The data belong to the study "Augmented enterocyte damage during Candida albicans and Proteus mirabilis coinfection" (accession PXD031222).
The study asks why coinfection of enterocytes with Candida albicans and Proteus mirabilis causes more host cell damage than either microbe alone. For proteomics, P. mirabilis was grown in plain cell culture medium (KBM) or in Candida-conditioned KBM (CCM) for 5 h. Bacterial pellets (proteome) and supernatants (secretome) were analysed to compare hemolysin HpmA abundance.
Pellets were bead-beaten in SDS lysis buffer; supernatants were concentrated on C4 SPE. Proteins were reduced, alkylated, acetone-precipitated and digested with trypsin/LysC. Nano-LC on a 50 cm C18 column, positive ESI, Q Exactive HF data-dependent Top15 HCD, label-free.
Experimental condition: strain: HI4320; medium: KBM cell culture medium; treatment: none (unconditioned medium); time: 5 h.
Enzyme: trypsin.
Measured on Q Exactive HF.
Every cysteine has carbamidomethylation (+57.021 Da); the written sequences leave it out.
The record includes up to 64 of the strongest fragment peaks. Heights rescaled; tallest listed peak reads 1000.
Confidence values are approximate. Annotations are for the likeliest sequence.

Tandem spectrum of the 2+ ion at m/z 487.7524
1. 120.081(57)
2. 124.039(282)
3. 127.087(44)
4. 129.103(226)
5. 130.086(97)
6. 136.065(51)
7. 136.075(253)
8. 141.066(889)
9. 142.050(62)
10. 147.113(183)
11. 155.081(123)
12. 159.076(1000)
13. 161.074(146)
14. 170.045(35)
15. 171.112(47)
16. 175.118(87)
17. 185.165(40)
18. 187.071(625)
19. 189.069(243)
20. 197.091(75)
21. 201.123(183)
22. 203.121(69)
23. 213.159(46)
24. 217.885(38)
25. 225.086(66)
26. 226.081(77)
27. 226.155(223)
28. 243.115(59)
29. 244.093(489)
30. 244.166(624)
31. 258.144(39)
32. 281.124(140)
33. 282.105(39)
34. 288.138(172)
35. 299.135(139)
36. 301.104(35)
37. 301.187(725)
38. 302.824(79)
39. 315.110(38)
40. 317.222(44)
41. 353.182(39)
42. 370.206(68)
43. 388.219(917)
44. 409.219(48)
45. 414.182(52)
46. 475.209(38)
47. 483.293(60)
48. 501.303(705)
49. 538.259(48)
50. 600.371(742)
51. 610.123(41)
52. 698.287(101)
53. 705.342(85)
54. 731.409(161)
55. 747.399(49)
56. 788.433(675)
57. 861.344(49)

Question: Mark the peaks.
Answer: 127.087 (int(GP-CO)); 129.103 (y1-H2O); 130.086 (y1-NH3); 147.113 (y1); 155.081 (int(GP)); 159.076 (a2); 161.074 (int(GM-CO)); 185.165 (int(VL-CO)); 187.071 (b2); 189.069 (int(GM)); 201.123 (int(LS)); 213.159 (int(VL)); 226.081 (b3-H2O); 226.155 (y2-H2O); 244.093 (b3); 244.166 (y2); 258.144 (int(LSG)); 288.138 (int(GMV)); 301.187 (y3); 370.206 (y4-H2O); 388.219 (y4); 483.293 (y5-H2O); 501.303 (y5); 600.371 (y6); 731.409 (y7); 788.433 (y8)

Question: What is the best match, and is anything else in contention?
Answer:
1) GEGMVLSGPK - 99%

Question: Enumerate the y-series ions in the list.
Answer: y1, y2, y3, y4, y5, y6, y7 and y8.

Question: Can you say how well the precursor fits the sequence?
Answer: Theory gives m/z 487.7524; the error is then 0.0 ppm.